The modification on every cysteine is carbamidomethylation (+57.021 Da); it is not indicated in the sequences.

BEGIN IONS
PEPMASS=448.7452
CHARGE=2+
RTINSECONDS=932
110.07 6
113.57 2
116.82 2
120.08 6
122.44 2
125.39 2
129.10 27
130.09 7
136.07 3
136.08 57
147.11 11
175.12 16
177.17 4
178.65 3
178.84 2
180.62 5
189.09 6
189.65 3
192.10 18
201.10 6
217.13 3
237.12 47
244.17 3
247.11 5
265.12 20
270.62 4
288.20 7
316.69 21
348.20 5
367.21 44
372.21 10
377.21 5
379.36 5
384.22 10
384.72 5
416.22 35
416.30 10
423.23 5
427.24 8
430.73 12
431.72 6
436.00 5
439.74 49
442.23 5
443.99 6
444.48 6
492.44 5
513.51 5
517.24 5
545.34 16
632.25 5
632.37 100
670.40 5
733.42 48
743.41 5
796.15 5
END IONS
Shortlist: {"YTSEKLR": 0.99}
Mods: none | Elemental formula: C39H65N11O13 | Calculated mass: 895.4763 Da | Intensity explained: 62% | Cleavages seen: 6 of 6
Peak annotations: 175.12 y1 +R, 288.20 y2 +L, 416.30 y3 +K, 545.34 y4 +E, 632.37 y5 +S, 316.69 y5²⁺, 733.42 y6 +T, 367.21 y6²⁺, 265.12 b2 +YT, 247.11 b2-H2O, 237.12 a2, 439.74 prec-H2O²⁺, 189.09 internal TS, 136.08 imm(Y)

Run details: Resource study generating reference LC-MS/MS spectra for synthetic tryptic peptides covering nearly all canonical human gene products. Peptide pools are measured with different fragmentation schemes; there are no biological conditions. Conditions of this sample: run type: standard. Tandem mass spectra were obtained by HCD. No biological sample was used; the peptides were synthesised.